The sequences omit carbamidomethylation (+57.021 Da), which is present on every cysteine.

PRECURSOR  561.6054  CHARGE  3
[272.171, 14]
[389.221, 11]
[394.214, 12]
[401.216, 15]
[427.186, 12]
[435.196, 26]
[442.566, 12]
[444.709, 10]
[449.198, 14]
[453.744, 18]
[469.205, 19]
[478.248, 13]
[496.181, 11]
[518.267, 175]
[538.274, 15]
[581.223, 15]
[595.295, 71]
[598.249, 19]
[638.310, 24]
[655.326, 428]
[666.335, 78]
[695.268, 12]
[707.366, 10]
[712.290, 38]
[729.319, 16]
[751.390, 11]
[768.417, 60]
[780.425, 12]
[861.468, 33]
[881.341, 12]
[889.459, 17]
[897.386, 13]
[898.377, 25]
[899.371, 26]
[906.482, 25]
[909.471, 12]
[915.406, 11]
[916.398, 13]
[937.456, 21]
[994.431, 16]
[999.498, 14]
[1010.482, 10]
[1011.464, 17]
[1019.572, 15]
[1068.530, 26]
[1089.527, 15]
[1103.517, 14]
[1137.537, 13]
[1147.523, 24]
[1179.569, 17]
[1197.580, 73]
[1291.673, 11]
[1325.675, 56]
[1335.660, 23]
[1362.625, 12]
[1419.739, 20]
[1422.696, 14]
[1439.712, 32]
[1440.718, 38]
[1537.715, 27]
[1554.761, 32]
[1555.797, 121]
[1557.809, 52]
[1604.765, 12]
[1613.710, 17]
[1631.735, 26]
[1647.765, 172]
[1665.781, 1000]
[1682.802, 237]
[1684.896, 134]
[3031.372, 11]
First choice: QDNKENWLHSQQR
Confidence: confident, 99%
Mods: none; Precursor error: +1.4 ppm; Source protein: Smoothelin (SMTN, P53814); Species: Homo sapiens
Fragment ions: y10+++ = 442.566; b7-H2O++ = 449.198; b4-NH3 = 469.205; y4 = 518.267; b5-NH3 = 598.249; y5-NH3 = 638.310; y5 = 655.326; b6-NH3 = 712.290; b6 = 729.319; y6-NH3 = 751.390; y6 = 768.417; b7-H2O = 897.386; b7-NH3 = 898.377; b7 = 915.406; y7-NH3 = 937.456; b8-H2O = 1010.482; b8-NH3 = 1011.464; y8 = 1068.530; b9-H2O = 1147.523; y9-H2O = 1179.569; y9 = 1197.580; y10 = 1325.675; b11-H2O = 1362.625; y11-NH3 = 1422.696; y11 = 1439.712; y11 M+1 = 1440.718; y12-NH3 = 1537.715; y12 = 1554.761; prec = 1682.802

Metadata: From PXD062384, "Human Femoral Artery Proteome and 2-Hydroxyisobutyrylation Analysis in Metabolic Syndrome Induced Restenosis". The sample was prepared from Homo sapiens. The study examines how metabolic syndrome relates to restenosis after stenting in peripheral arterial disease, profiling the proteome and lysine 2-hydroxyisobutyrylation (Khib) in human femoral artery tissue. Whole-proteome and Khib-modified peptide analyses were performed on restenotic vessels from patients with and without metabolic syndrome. Digestion protease: trypsin. MS used: timsTOF Pro. Fragment peaks have been charge-reduced to 1+ wherever their charge could be determined.